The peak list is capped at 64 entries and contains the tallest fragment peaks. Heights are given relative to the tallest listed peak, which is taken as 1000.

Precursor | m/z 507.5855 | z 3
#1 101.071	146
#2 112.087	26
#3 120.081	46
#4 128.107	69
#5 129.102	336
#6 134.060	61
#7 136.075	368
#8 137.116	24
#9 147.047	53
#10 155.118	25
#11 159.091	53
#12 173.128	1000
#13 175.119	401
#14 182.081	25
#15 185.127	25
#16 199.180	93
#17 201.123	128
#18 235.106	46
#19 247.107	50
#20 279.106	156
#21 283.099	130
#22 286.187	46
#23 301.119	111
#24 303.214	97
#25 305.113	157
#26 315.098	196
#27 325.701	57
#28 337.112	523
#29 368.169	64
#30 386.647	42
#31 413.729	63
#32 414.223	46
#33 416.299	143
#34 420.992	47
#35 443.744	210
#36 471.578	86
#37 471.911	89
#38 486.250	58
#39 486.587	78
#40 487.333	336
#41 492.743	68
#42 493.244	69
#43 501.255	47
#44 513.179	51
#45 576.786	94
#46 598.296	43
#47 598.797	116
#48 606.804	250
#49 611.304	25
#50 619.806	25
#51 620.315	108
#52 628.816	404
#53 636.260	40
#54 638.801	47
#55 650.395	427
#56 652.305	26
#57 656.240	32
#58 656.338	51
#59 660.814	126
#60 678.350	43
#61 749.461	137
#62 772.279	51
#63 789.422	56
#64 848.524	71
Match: TVTAM[Oxidation]DVVYALKR + a calcium ion in place of two protons (+37.947 Da) (site open)
Reliability: high, 90%
Source protein: Histone H4 (H4C1, P62805) | Position in protein: 81-93 | Taxon: Homo sapiens | Neutral mass: 1519.735 Da
Identified fragments: 173.128 -> a2 | 650.395 -> y5 | 628.816 -> y11-CH4SO^2+ | 175.119 -> y1 | 136.075 -> imm Y | 487.333 -> y4 | 416.299 -> y3 | 749.461 -> y6 | 201.123 -> b2 | 660.814 -> y11^2+ | 303.214 -> y2 | 486.587 -> precursor-CH4SO^3+ M+1 | 848.524 -> y7 | 493.244 -> y8-NH3^2+ M+1 | 492.743 -> y8-NH3^2+ | 486.250 -> precursor-CH4SO^3+ | 325.701 -> y5^2+ | 772.279 -> b7 | 501.255 -> y8^2+ | 235.106 -> YA internal | 286.187 -> y2-NH3 | 112.087 -> imm R-NH3 | 652.305 -> y11-NH3^2+ | 185.127 -> AL internal

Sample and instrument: Sample: Homo sapiens. Digested with trypsin. Instrument = Q Exactive; fragmentation = HCD.